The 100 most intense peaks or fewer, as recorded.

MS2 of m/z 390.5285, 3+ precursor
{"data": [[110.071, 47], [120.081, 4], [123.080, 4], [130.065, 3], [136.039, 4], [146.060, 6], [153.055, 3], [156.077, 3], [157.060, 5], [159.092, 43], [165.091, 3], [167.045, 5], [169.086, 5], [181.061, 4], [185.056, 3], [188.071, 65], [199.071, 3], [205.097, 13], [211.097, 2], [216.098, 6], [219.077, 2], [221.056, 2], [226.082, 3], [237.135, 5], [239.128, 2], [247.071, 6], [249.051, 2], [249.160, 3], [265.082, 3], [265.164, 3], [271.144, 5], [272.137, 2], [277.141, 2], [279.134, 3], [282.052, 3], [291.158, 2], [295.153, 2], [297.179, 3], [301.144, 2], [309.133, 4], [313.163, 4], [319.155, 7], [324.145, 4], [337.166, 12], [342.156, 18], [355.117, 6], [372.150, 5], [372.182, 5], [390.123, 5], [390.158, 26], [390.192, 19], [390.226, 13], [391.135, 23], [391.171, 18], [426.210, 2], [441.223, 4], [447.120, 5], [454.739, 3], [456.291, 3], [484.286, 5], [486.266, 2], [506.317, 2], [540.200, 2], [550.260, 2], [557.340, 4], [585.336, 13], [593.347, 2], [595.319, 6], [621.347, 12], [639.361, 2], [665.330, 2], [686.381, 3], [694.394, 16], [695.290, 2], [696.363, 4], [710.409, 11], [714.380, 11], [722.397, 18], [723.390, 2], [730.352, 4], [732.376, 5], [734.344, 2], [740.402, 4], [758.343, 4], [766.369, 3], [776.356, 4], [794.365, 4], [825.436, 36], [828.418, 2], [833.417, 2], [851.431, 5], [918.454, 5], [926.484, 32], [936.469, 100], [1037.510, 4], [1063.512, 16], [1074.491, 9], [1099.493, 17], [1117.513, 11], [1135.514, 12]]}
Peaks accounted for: y1 +W (205.097), y2 +H (342.156), y3 +V (441.223), y5 +RL (710.409), y6 +D (825.436), y7 +T (926.484), b7 (828.418), y2-H2O (324.145), y7-H2O 2+ (454.739), y8-H2O (1037.510), b2-H2O (226.082), a2 (216.098), int DRLV (484.286), int TDRL (486.266), int RLVH (506.317), imm. H (110.071), imm. W (159.092)
Assignment: NETDRLVHW
Match probability: 99%
PTMs: none
Elemental formula: C51H76N16O16
Share of listed intensity explained: 27%
From protein: LanC-like protein 2 (LANCL2, Q9NS86)
Location: 312-320
Measured neutral mass: 1168.564 Da

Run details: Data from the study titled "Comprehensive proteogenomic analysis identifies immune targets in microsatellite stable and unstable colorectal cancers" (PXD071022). This sample is of Homo sapiens origin. The sample: material: primary tumor tissue (sigmoid colon); clinical group: colon adenocarcinoma; extract: HLA class I peptides (W6/32 immunoprecipitation). The peptides were not produced by a protease digestion step. Instrument for these spectra: Orbitrap Ascend.